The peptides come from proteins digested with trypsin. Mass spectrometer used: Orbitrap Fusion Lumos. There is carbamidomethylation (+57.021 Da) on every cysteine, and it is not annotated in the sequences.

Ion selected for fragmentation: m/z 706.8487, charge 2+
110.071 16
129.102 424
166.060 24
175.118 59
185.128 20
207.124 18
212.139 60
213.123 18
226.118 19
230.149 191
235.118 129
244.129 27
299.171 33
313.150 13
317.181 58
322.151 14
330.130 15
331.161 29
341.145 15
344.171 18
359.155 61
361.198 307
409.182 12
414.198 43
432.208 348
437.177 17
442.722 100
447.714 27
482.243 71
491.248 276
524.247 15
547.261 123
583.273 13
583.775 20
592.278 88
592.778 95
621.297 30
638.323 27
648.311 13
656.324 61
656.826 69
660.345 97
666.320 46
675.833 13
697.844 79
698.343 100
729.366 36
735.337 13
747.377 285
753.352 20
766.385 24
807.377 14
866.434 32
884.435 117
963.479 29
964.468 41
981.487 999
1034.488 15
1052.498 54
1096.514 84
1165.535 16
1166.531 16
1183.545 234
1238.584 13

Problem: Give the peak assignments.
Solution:
175.118	y1
361.198	y2
547.261	y4
660.345	y5
747.377	y6
884.435	y7
442.722	y7²⁺
981.487	y8
491.248	y8²⁺
1096.514	y9
1183.545	y10
592.278	y10²⁺
656.324	y11²⁺
230.149	b2
317.181	b3
432.208	b4
666.320	b6
753.352	b7
866.434	b8
1052.498	b10
1238.584	b11
344.171	y2-NH3
729.366	y6-H2O
963.479	y8-H2O
964.468	y8-NH3
482.243	y8-H2O²⁺
1165.535	y10-H2O
1166.531	y10-NH3
583.273	y10-H2O²⁺
212.139	b2-H2O
213.123	b2-NH3
299.171	b3-H2O
414.198	b4-H2O
648.311	b6-H2O
735.337	b7-H2O
1034.488	b10-H2O
638.323	a6
697.844	parent-H2O²⁺
207.124	internal-PH-CO
235.118	internal-PH
313.150	internal-KSD-H2O
322.151	internal-PHS
331.161	internal-KSD
437.177	internal-SDPH
621.297	internal-PHSLGE
110.071	H immonium
592.778	y10²⁺ 13C
656.826	y11²⁺ 13C
698.343	parent-H2O²⁺ 13C

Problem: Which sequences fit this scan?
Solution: TKSDPHSLGEWR
Confidence: 0.99